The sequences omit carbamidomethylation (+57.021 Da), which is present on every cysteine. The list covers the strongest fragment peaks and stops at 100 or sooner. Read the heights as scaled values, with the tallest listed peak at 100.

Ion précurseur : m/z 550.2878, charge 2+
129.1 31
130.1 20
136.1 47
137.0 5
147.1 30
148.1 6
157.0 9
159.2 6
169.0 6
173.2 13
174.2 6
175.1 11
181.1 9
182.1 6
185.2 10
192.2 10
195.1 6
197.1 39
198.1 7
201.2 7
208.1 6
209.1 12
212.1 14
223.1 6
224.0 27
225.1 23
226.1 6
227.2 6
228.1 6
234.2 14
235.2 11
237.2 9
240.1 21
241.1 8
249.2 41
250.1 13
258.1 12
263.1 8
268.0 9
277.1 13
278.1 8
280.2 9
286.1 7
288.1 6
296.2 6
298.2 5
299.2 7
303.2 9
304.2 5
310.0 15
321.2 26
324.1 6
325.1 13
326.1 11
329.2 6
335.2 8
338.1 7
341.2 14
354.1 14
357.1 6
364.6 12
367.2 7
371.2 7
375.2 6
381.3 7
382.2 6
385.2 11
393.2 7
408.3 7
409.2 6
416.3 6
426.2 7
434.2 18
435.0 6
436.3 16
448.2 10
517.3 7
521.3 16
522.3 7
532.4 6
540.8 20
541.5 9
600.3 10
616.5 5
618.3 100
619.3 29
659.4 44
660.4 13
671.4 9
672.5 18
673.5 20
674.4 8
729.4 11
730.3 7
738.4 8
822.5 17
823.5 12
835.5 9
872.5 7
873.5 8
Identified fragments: {"129.1": "y(1)-H2O", "147.1": "y(1)", "197.1": "a(2)", "208.1": "b(2)-NH3", "225.1": "b(2)", "234.2": "y(2)", "303.2": "y(3)-H2O", "321.2": "y(3)", "354.1": "b(3)", "416.3": "y(4)-H2O", "434.2": "y(4)", "521.3": "y(5)", "522.3": "y(5) isotope", "541.5": "p-H2O++", "600.3": "y(6)-H2O", "618.3": "y(6)", "619.3": "y(6) isotope", "729.4": "y(7)-NH3", "730.3": "y(7)-NH3 isotope"}
Candidate sequences: {"(-17.03)-QIEQPSLSSK": "99%"}
Chemical formula: C47H78N12O18; Theoretical neutral mass: 1098.5557 Da; Mass error: +4.9 ppm; Matched intensity: 32%; Bonds covered: 8 of 9

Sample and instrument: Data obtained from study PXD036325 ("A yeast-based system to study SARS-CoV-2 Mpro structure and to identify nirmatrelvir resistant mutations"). Species listed for the study: Saccharomyces cerevisiae and Caenorhabditis elegans. Sample conditions: strain: BY4741 pdr5 deletion; material: whole-cell lysate; medium: SC-Ura with 2% galactose; time: 6 h galactose induction. The instrument in this experiment was Orbitrap Fusion Lumos. Fragment tolerance: 0.5 m/z.